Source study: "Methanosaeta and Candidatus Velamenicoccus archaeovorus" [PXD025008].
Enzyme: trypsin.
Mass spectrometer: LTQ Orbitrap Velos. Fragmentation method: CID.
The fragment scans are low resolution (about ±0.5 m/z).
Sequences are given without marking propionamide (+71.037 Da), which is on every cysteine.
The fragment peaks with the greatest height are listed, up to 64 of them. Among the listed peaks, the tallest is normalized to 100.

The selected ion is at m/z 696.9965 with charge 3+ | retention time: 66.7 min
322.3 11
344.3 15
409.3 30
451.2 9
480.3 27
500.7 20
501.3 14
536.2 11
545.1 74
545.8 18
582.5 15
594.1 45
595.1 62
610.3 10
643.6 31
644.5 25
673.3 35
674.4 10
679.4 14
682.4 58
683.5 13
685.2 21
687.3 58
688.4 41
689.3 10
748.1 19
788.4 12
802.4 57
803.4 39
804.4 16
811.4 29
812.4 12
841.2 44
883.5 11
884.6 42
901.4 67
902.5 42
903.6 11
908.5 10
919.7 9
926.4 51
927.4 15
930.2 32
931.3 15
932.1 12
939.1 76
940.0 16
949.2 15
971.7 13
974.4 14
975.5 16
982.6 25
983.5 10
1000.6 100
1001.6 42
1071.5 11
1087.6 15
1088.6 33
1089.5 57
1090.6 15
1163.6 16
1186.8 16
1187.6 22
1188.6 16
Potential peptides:
#1 IVSEDFPLVYDESDASFR, high
Molecular formula: C94H137N21O33
Error: -0.5 ppm
Intensity explained: 58%
Backbone bonds with an ion: 11 of 17
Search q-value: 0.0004
Neutral mass: 2087.968 Da
Fragment assignments:
322.3 11 y2
344.3 15 unassigned
409.3 30 y3
451.2 9 unassigned
480.3 27 y4
500.7 20 b9++
501.3 14 unassigned
536.2 11 unassigned
545.1 74 y9++
545.8 18 unassigned
582.5 15 b10++
594.1 45 unassigned
595.1 62 y10++
610.3 10 unassigned
643.6 31 unassigned
644.5 25 unassigned
673.3 35 unassigned
674.4 10 unassigned
679.4 14 unassigned
682.4 58 y6
683.5 13 y6 isotope
685.2 21 unassigned
687.3 58 unassigned
688.4 41 unassigned
689.3 10 unassigned
748.1 19 b13++
788.4 12 b7
802.4 57 unassigned
803.4 39 unassigned
804.4 16 unassigned
811.4 29 y7
812.4 12 y7 isotope
841.2 44 b15++
883.5 11 b8-H2O
884.6 42 b16++
901.4 67 b8
902.5 42 b8 isotope
903.6 11 unassigned
908.5 10 y8-H2O
919.7 9 unassigned
926.4 51 y8
927.4 15 y8 isotope
930.2 32 unassigned
931.3 15 unassigned
932.1 12 unassigned
939.1 76 y16++
940.0 16 unassigned
949.2 15 unassigned
971.7 13 unassigned
974.4 14 unassigned
975.5 16 unassigned
982.6 25 b9-H2O
983.5 10 b9-H2O isotope
1000.6 100 b9
1001.6 42 b9 isotope
1071.5 11 y9-H2O
1087.6 15 unassigned
1088.6 33 unassigned
1089.5 57 y9
1090.6 15 y9 isotope
1163.6 16 b10
1186.8 16 unassigned
1187.6 22 unassigned
1188.6 16 unassigned